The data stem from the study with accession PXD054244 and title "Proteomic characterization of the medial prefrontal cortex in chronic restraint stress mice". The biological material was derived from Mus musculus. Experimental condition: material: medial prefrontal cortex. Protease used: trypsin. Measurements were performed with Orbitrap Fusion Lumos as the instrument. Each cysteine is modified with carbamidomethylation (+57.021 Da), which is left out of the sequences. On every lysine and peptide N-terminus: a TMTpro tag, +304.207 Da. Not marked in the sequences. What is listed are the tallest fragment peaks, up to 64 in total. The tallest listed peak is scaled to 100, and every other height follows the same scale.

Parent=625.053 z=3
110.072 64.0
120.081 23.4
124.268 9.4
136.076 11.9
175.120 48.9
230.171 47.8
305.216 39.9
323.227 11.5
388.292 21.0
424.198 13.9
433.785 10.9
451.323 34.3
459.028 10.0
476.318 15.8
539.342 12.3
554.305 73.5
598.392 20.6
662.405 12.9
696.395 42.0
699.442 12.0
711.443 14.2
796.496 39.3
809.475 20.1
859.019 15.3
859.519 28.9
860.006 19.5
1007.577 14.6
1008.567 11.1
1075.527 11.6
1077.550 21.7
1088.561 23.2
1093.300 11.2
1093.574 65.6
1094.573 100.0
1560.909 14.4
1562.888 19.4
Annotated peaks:
y1	451.323
y2	598.392
y3	699.442
y4	796.496
y6	1007.577
b2++	433.785
b4++	539.342
y7-H2O++	711.443
imm F	120.081
intact tag	305.216
First choice: EKPNPTFK (prob. 99%)
PTMs: only the fixed ones; Molecular formula: C68[13C]21H144N14[15N]6O22; Intensity explained: 23%; Backbone bonds with an ion: 5 of 7; Organism: Mus musculus; Measured neutral mass: 1872.137 Da